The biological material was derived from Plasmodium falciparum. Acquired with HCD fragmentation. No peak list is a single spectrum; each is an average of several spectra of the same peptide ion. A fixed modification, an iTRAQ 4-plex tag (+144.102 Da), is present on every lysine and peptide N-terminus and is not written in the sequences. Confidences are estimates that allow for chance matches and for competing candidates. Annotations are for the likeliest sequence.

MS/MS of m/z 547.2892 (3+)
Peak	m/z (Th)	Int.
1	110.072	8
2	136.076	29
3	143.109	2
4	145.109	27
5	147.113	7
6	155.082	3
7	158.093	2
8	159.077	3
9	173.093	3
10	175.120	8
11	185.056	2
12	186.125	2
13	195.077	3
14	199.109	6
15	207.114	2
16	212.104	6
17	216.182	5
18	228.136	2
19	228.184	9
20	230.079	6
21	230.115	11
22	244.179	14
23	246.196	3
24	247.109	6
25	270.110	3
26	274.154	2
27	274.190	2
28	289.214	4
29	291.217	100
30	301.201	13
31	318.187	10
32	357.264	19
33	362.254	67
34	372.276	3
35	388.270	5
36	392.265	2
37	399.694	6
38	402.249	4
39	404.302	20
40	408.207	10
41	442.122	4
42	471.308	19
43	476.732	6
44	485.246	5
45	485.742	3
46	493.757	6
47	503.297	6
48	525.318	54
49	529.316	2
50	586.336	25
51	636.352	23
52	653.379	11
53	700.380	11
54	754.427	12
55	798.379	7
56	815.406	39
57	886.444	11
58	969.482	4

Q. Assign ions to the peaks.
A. 136.076: imm. Y; 145.109: cleaved tag; 155.082: int(AT-H2O); 173.093: int(AT); 212.104: int(TQ-H2O); 216.182: a1+; 228.136: int(IN); 230.079: int(ND); 230.115: int(TQ); 244.179: b1+; 274.190: y1-NH3+; 291.217: y1+; 357.264: b2+; 362.254: y2+; 471.308: b3+; 525.318: y3+; 586.336: b4+; 636.352: y4-NH3+; 653.379: y4+; 700.380: b5+; 754.427: y5+; 798.379: b6-NH3+; 815.406: b6+; 886.444: b7+; 969.482: b8-H2O+

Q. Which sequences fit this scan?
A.
1. VINDNDATQYAK [99%]